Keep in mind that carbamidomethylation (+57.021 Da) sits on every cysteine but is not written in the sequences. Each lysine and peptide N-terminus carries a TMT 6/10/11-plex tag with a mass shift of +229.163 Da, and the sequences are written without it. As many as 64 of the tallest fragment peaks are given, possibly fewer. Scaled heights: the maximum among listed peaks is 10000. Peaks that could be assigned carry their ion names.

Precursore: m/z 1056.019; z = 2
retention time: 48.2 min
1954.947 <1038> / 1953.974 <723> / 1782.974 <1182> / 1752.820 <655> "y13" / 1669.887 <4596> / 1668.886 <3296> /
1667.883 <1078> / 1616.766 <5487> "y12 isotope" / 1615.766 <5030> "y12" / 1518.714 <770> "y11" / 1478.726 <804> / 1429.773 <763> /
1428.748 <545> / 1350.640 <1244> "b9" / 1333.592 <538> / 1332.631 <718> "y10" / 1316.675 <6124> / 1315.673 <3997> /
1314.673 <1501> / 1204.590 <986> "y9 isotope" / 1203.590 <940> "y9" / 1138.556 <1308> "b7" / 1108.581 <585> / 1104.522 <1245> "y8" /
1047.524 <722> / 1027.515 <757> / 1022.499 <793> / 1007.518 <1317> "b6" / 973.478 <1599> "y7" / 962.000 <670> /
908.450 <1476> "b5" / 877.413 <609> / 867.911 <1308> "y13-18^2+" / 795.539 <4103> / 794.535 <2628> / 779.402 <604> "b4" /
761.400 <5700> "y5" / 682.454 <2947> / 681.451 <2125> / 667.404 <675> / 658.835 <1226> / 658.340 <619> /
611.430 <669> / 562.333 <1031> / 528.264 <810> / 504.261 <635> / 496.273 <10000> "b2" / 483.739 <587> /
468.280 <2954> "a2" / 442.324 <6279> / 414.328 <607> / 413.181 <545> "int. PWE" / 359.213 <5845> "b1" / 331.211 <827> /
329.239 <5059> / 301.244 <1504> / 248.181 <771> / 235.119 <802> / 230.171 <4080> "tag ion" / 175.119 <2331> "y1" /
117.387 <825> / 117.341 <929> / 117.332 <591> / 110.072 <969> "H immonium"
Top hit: EHPWEVMPDLYFYR
P(correct): 99%
Modified residues: only the fixed ones
Molecular formula: C98[13C]4H140N21[15N]O25S
Monoisotopic mass: 2110.0185 Da
Matched intensity: 46%
Bond coverage: 9 of 13
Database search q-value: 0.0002
Order taken from the database: P8-D9, L10-Y13

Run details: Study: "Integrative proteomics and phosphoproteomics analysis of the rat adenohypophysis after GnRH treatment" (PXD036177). Sample from Rattus norvegicus. Sample details: material: adenohypophysis; multiplexed conditions: negative control and GnRH (gonadorelin) treated. The proteins underwent trypsin digestion. Run on Q Exactive HF, fragmented with HCD.